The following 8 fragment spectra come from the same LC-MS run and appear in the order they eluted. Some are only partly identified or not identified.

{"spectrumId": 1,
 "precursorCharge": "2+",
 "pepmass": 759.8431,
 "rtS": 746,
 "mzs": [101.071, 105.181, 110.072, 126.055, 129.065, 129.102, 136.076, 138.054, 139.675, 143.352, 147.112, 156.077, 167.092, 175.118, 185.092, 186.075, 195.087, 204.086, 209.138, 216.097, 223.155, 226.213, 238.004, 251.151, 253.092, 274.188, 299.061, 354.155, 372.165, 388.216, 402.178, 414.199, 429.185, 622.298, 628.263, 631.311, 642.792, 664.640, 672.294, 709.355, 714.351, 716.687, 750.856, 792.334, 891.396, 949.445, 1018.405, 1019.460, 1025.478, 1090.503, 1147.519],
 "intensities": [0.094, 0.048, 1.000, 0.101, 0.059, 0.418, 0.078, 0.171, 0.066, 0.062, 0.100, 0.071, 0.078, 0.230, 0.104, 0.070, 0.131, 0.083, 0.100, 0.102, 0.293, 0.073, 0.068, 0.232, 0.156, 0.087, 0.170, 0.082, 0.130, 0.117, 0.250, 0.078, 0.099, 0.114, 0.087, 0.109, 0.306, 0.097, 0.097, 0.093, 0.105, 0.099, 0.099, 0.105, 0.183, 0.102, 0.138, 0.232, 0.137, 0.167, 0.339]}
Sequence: AYHGAQVC(+57.02)SGTN(+0.98)PR - 45%; or AYHGAQ(+0.98)VC(+57.02)SGTNPR - 5%; or another sequence or form - 50%
Assignments (top candidate): 175.118 (y1) | 792.334 (y7) | 891.396 (y8) | 1019.460 (y9) | 1090.503 (y10) | 1147.519 (y11) | 642.792 (y12++) | 372.165 (b3) | 429.185 (b4) | 354.155 (b3-H2O) | 709.355 (b7-H2O) | 101.071 (Imm-Q) | 110.072 (Imm-H) | 136.076 (Imm-Y)

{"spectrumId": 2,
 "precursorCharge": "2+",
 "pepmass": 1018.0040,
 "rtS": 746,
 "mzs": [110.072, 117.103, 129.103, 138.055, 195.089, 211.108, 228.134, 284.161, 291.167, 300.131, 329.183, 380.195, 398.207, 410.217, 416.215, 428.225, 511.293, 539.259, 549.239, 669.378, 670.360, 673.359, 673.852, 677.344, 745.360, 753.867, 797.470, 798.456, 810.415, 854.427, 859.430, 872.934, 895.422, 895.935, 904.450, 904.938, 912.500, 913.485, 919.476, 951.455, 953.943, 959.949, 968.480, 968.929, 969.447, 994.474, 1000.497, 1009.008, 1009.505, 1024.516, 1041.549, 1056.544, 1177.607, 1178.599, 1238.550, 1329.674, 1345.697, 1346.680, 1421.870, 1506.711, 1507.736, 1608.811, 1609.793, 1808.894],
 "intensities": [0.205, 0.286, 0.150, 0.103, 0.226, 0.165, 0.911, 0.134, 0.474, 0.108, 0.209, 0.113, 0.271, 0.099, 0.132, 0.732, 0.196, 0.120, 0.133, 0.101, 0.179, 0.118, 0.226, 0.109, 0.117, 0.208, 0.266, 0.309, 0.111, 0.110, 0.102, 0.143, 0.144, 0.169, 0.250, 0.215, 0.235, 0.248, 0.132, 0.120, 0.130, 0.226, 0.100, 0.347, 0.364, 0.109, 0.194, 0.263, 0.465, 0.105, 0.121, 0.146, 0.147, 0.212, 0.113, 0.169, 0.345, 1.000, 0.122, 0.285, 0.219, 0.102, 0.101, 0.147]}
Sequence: VQTSLC(+57.02)PAHQ(+0.98)DKLQHGSK - 75%; or VQTSLC(+57.02)PAHQDKLQ(+0.98)HGSK - 10%
Protein: Semenogelin-1 (SEMG1, P04279)
Assignments (top candidate): 291.167 (y3) | 428.225 (y4) | 669.378 (y6) | 797.470 (y7) | 912.500 (y8) | 1041.549 (y9) | 1178.599 (y10) | 1346.680 (y12) | 673.852 (y12++) | 1506.711 (y13) | 753.867 (y13++) | 810.415 (y14++) | 904.450 (y16++) | 968.480 (y17++) | 228.134 (b2) | 329.183 (b3) | 416.215 (b4) | 994.474 (b9) | 1238.550 (b11) | 872.934 (b15++) | 129.103 (y1-H2O) | 410.217 (y4-H2O) | 539.259 (y5-NH3) | 1024.516 (y9-NH3) | 1329.674 (y12-NH3) | 745.360 (y13-NH3++) | 895.422 (y16-H2O++) | 895.935 (y16-NH3++) | 959.949 (y17-NH3++) | 211.108 (b2-NH3) | 398.207 (b4-H2O) | 511.293 (b5-H2O) | 1009.008 (prec-H2O++) | 1009.505 (prec-NH3++) | 195.089 (int HG) | 110.072 (Imm-H)

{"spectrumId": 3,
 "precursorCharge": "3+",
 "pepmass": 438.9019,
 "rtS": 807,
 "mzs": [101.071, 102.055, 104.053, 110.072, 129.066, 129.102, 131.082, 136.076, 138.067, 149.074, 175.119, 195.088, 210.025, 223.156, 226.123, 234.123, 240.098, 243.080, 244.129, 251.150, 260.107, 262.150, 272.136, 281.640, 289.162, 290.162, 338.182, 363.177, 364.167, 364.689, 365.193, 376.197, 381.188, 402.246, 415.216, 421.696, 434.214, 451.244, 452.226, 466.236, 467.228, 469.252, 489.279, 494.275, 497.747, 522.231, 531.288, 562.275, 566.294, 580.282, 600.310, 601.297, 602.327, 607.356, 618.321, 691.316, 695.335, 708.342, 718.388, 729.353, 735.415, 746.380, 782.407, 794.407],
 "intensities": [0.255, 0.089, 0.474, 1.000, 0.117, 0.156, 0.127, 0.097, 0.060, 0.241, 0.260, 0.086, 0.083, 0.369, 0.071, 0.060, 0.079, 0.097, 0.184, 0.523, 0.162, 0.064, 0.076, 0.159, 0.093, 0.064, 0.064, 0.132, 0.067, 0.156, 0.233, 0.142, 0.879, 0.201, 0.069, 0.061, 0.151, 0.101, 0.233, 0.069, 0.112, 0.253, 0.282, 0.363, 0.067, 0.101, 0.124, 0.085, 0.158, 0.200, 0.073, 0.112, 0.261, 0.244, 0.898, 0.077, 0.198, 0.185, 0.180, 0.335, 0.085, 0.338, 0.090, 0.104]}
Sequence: HLGGSQQLLHN(-17.03)K - 75%; or another sequence or form - 25%
Assignments: 244.129 (y2) | 381.188 (y3) | 494.275 (y4) | 607.356 (y5) | 735.415 (y6) | 251.150 (b2) | 365.193 (b4) | 452.226 (b5) | 580.282 (b6) | 708.342 (b7) | 129.102 (y1-H2O) | 363.177 (y3-H2O) | 718.388 (y6-NH3) | 290.162 (b3-H2O) | 434.214 (b5-H2O) | 562.275 (b6-H2O) | 281.640 (b6-H2O++) | 691.316 (b7-NH3) | 223.156 (a2) | 101.071 (Imm-Q) | 110.072 (Imm-H)

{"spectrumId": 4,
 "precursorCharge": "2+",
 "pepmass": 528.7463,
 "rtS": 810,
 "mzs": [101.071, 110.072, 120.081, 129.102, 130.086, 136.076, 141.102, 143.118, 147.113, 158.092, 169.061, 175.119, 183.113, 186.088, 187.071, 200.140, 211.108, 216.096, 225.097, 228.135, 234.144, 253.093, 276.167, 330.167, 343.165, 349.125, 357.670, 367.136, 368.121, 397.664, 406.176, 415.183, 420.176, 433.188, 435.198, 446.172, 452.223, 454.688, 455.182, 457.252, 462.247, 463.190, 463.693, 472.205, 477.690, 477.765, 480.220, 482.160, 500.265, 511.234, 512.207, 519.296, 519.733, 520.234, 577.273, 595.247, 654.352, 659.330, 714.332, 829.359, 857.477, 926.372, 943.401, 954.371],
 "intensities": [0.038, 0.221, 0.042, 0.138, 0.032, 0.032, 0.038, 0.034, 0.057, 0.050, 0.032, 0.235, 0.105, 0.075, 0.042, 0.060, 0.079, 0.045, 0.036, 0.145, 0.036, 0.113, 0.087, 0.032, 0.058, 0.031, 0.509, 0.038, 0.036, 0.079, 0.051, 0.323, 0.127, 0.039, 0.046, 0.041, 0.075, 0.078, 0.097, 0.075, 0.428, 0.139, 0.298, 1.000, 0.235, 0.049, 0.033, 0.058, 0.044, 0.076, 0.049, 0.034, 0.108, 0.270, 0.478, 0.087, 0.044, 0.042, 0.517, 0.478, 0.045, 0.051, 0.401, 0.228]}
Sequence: INDHDWTR - 99%
Modified residues: none | Elemental formula: C45H65N15O15 | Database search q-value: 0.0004 | Protein: Semenogelin-2 (SEMG2, Q02383)
Assignments: 175.119 (y1) | 276.167 (y2) | 462.247 (y3) | 577.273 (y4) | 714.332 (y5) | 357.670 (y5++) | 829.359 (y6) | 415.183 (y6++) | 943.401 (y7) | 472.205 (y7++) | 228.135 (b2) | 343.165 (b3) | 480.220 (b4) | 595.247 (b5) | 158.092 (y1-NH3) | 406.176 (y6-H2O++) | 926.372 (y7-NH3) | 463.693 (y7-NH3++) | 211.108 (b2-NH3) | 463.190 (b4-NH3) | 200.140 (a2) | 452.223 (a4) | 520.234 (prec-NH3++) | 225.097 (int DH-CO) | 253.093 (int DH) | 367.136 (int NDH) | 368.121 (int DHD) | 482.160 (int NDHD) | 110.072 (Imm-H)

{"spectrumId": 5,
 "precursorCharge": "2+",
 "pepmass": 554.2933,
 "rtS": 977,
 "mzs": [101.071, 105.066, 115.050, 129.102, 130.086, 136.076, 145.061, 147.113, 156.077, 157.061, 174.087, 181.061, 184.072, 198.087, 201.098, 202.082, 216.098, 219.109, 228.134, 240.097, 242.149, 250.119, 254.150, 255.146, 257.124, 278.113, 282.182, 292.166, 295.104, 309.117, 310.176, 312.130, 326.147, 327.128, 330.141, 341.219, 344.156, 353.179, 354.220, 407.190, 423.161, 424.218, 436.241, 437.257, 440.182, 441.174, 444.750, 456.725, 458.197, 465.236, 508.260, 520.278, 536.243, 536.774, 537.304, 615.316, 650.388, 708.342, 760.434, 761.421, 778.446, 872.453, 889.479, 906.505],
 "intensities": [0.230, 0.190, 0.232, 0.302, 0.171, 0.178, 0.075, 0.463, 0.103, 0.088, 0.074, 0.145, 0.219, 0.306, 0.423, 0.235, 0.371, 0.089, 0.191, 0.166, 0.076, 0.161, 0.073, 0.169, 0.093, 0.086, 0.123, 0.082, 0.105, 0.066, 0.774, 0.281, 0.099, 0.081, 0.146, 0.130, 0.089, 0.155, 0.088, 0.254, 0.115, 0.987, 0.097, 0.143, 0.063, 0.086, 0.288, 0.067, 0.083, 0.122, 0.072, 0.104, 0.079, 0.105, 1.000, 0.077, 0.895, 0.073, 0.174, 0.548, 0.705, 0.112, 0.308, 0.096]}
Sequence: GGSQQLLNYK - 99%
Modified residues: none | Elemental formula: C48H78N14O16 | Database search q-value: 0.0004 | Protein: Semenogelin-2 (SEMG2, Q02383)
Assignments: 147.113 (y1) | 310.176 (y2) | 424.218 (y3) | 537.304 (y4) | 650.388 (y5) | 778.446 (y6) | 906.505 (y7) | 115.050 (b2) | 202.082 (b3) | 330.141 (b4) | 458.197 (b5) | 129.102 (y1-H2O) | 130.086 (y1-NH3) | 292.166 (y2-H2O) | 407.190 (y3-NH3) | 520.278 (y4-NH3) | 761.421 (y6-NH3) | 889.479 (y7-NH3) | 184.072 (b3-H2O) | 312.130 (b4-H2O) | 441.174 (b5-NH3) | 174.087 (a3) | 145.061 (int GS) | 198.087 (int SQ-H2O) | 216.098 (int SQ) | 228.134 (int LN) | 242.149 (int QL) | 250.119 (int NY-CO) | 257.124 (int QQ) | 278.113 (int NY) | 326.147 (int SQQ-H2O) | 341.219 (int LLN) | 344.156 (int SQQ) | 101.071 (Imm-Q) | 136.076 (Imm-Y)

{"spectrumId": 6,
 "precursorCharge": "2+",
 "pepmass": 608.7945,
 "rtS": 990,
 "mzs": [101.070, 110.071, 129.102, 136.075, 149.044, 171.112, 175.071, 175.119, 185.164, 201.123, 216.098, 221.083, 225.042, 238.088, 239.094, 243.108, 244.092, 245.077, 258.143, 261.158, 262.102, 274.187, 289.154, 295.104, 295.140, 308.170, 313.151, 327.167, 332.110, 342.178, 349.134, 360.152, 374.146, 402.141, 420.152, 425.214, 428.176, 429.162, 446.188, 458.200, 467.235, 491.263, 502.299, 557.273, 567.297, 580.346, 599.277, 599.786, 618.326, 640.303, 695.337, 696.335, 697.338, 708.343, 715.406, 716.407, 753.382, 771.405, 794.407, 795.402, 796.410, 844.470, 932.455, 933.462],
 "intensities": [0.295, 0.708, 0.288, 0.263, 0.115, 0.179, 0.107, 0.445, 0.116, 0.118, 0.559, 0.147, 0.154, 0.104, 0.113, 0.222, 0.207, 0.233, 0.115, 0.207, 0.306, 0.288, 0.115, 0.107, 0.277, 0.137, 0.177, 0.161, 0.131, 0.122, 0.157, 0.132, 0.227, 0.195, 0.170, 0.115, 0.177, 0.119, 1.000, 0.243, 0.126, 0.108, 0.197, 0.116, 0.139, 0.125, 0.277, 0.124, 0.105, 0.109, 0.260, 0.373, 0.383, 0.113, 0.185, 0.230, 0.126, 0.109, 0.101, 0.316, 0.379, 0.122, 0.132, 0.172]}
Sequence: SQNQVTIPSQD - 99%
Modified residues: none | Elemental formula: C49H81N15O21 | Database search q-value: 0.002 | Protein: Semenogelin-2 (SEMG2, Q02383)
Assignments: 262.102 (y2) | 349.134 (y3) | 446.188 (y4) | 216.098 (b2) | 458.200 (b4) | 557.273 (b5) | 771.405 (b7) | 244.092 (y2-H2O) | 245.077 (y2-NH3) | 332.110 (y3-NH3) | 428.176 (y4-H2O) | 429.162 (y4-NH3) | 640.303 (b6-H2O) | 753.382 (b7-H2O) | 599.786 (prec-H2O++) | 295.140 (int PSQ-H2O) | 313.151 (int PSQ) | 342.178 (int NQV) | 101.070 (Imm-Q)

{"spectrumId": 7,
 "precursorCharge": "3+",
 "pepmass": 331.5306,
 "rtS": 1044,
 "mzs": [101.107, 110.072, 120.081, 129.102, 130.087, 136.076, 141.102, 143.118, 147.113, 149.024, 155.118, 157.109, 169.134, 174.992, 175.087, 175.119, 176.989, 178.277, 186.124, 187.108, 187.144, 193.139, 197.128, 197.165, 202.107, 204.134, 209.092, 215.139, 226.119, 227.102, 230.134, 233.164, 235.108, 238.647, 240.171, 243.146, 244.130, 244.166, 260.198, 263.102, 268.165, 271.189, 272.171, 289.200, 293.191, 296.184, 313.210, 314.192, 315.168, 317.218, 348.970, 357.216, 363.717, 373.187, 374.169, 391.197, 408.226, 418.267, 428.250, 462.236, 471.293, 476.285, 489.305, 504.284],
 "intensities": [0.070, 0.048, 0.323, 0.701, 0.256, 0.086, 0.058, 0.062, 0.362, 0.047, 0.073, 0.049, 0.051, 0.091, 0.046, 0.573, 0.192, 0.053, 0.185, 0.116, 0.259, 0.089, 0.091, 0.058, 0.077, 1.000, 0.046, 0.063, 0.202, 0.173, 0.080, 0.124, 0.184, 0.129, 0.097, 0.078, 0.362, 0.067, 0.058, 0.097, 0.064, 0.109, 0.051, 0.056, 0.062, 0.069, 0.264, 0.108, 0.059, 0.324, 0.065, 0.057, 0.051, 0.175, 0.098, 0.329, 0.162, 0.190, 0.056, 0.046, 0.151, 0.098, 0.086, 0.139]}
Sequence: KDFIATLGK - 99%
Modified residues: none | Elemental formula: C46H77N11O13 | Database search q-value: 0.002 | Protein: Prostatic acid phosphatase (ACP3, P15309)
Assignments: 147.113 (y1) | 204.134 (y2) | 317.218 (y3) | 418.267 (y4) | 489.305 (y5) | 244.130 (b2) | 391.197 (b3) | 504.284 (b4) | 129.102 (y1-H2O) | 130.087 (y1-NH3) | 186.124 (y2-H2O) | 187.108 (y2-NH3) | 471.293 (y5-H2O) | 226.119 (b2-H2O) | 227.102 (b2-NH3) | 373.187 (b3-H2O) | 374.169 (b3-NH3) | 101.107 (a1) | 476.285 (a4) | 187.144 (int TL-CO) | 197.128 (int TL-H2O) | 215.139 (int TL) | 235.108 (int DF-CO) | 263.102 (int DF) | 120.081 (Imm-F)

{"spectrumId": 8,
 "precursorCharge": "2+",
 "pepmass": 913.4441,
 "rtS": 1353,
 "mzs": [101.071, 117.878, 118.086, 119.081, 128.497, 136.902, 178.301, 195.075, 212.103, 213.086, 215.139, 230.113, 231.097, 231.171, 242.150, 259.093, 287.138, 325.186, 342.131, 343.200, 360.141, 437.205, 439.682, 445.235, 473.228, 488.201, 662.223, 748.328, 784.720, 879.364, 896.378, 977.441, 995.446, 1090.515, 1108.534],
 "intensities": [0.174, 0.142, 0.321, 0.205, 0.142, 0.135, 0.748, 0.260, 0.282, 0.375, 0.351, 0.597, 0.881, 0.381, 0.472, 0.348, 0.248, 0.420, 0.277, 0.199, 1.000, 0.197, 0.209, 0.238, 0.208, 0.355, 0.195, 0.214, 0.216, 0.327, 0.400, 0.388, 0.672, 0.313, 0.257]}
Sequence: TQGGSQSSYVLQTEELV - 90%
Modified residues: none | Elemental formula: C77H124N20O31 | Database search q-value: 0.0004 | Protein: Semenogelin-2 (SEMG2, Q02383)
Assignments: 118.086 (y1) | 231.171 (y2) | 230.113 (b2) | 287.138 (b3) | 896.378 (b9) | 995.446 (b10) | 1108.534 (b11) | 212.103 (b2-H2O) | 213.086 (b2-NH3) | 879.364 (b9-NH3) | 977.441 (b10-H2O) | 1090.515 (b11-H2O) | 325.186 (int LQT-H2O) | 342.131 (int TEE-H2O) | 343.200 (int LQT) | 360.141 (int TEE) | 437.205 (int SSYV) | 473.228 (int TEEL) | 488.201 (int QTEE) | 101.071 (Imm-Q)

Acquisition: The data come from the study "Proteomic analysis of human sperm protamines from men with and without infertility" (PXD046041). The sample material stems from Homo sapiens. The digesting enzyme was trypsin. Mass spectrometer used: Orbitrap Fusion Lumos.